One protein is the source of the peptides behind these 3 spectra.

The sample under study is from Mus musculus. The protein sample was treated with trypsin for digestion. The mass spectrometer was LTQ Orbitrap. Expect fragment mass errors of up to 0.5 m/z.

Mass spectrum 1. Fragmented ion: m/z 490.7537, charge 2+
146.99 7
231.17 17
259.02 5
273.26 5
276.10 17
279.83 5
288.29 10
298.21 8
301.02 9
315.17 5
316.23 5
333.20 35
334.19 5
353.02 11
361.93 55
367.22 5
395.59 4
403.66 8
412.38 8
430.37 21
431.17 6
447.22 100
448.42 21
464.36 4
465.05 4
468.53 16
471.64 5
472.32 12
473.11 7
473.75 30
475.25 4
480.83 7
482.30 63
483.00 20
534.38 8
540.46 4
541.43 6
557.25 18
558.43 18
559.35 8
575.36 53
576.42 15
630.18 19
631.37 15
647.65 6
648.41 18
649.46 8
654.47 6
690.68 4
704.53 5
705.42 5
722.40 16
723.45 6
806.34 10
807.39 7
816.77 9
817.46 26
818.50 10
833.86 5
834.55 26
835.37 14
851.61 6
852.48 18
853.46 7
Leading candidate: [Gln->pyro-Glu]-QFFKNWK (almost certain)
Peak identities:
- 146.99: y1
- 333.20: y2
- 447.22: y3
- 575.36: y4
- 288.29: y4 2+
- 722.40: y5
- 361.93: y5 2+
- 534.38: b4
- 648.41: b5
- 834.55: b6
- 315.17: y2-H2O
- 852.48: y6-NH3
- 817.46: b6-NH3
- 231.17: a2
- 448.42: y3 isotope
- 576.42: y4 isotope
- 649.46: b5 isotope
- 723.45: y5 isotope
- 818.50: b6-NH3 isotope
- 835.37: b6 isotope
- 853.46: y6-NH3 isotope

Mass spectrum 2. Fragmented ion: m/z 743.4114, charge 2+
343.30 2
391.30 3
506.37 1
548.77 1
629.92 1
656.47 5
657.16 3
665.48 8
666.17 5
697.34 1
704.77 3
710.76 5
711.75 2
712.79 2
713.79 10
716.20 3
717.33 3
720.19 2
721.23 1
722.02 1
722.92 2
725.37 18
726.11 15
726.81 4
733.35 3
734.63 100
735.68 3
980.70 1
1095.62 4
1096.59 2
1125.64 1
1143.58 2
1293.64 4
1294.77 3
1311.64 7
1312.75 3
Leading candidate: ARDLALAIRDSER (almost certain)
Peak identities:
- 391.30: y3
- 1143.58: y10
- 343.30: b3
- 1095.62: b10
- 1311.64: b12
- 656.47: b12 2+
- 1125.64: y10-H2O
- 1293.64: b12-H2O
- 734.63: prec-H2O 2+
- 1096.59: b10 isotope
- 1312.75: b12 isotope

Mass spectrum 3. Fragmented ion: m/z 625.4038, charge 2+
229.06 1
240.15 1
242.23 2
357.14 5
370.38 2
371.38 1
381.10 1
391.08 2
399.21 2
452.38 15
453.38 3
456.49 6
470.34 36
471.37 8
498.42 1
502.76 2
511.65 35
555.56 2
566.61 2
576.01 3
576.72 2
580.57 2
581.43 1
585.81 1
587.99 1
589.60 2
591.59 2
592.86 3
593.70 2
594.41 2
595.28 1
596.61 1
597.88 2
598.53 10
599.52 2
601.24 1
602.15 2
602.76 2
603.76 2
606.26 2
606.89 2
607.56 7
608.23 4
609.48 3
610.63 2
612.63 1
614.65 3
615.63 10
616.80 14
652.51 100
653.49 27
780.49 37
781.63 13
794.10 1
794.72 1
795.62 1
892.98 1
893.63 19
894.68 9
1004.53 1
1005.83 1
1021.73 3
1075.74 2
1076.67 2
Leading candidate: VEKLKPVPIAR (almost certain)
Peak identities:
- 456.49: y4
- 652.51: y6
- 780.49: y7
- 893.63: y8
- 1021.73: y9
- 511.65: y9 2+
- 576.01: y10 2+
- 357.14: b3
- 470.34: b4
- 598.53: b5
- 452.38: b4-H2O
- 471.37: b4 isotope
- 599.52: b5 isotope
- 653.49: y6 isotope
- 781.63: y7 isotope
- 894.68: y8 isotope

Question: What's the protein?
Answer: Macrophage-capping protein (Capg, P24452).

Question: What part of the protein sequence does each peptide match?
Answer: VEKLKPVPIAR (26-36), ARDLALAIRDSER (192-204), QFFKNWK (346-352).

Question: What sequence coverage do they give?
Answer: A total of 31 of 352 residues (9%).